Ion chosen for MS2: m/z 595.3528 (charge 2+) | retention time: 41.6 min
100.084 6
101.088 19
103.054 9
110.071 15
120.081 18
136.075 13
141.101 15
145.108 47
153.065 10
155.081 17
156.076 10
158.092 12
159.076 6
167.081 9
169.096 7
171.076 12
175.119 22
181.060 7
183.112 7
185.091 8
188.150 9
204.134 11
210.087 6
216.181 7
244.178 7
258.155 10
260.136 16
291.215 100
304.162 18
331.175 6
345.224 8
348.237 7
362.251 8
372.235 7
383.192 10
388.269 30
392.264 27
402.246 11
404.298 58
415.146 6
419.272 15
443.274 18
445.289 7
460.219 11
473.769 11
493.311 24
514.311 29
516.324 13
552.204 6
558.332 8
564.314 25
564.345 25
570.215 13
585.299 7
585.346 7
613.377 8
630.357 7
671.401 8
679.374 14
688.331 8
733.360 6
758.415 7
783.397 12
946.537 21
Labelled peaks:
- y1 +K(+144.10), 291.215
- y2 +T, 392.264
- y3 +T, 493.311
- y4 +A, 564.345
- y5 +D, 679.374
- y8 +PGI, 946.537
- y8^2, 473.769
- b1 +(+144.10)-V, 244.178
- a1, 216.181
- int(PGID), 383.192
- whole tag, 145.108
Plausible peptides:
1) (+144.10)-VPGIDATTK(+144.10) | 0.99
Elemental formula: C47[13C]6H92N12[15N]2O16
Theoretical neutral mass: 1188.6958 Da
Share of listed intensity explained: 31%
Bonds covered: 6 of 8
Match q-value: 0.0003
Protein: Neuroblast differentiation-associated protein AHNAK (AHNAK, Q09666)
Location: 5347-5355
Neutral mass: 1188.691 Da

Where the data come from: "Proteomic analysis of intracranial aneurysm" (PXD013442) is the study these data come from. The sample was prepared from Homo sapiens. Experimental condition: material: brain vessel tissue; groups in itraq mix: control and three intracranial aneurysm subgroups (pooled). Digestion: trypsin. Data were collected with HCD fragmentation on LTQ Orbitrap.